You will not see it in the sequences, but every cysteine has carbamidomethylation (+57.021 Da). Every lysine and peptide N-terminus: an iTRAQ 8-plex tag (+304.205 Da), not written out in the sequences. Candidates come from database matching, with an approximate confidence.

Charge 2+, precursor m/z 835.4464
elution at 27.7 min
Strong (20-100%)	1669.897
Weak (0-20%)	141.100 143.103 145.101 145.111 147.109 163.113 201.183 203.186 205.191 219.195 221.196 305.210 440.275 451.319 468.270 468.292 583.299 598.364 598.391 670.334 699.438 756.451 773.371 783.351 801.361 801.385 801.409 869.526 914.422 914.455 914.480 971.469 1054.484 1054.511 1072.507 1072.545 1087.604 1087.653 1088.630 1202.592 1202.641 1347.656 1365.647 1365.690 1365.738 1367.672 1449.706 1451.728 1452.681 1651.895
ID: YDSMLGTFK [almost certain, 99%]
Modifications: only the fixed ones; Elemental formula: C62[13C]14H120N16[15N]2O21S; Explained intensity: 65%; Bonds covered: 8 of 8; Precursor neutral mass: 1668.878 Da; Residues the ladder does not order: none
Marked peaks: intact tag at 305.210, a1 at 440.275, y1 at 451.319, b1 at 468.270, b2 at 583.299, y2 at 598.391, b3 at 670.334, y3 at 699.438, y4 at 756.451, b4-H2O at 783.351, b4 at 801.385, y5 at 869.526, b5 at 914.455, b6 at 971.469, b7-H2O at 1054.511, b7 at 1072.545, y7 at 1087.604, y8 at 1202.641, precursor at 1669.897

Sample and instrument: This one is from Arachis hypogaea. Conditions of this sample: run type: fraction series; material: shell; extract: high-pH reversed-phase peptide fraction; itraq channels: mixed treatment conditions. Cleaved with trypsin. These spectra were measured on TripleTOF 5600.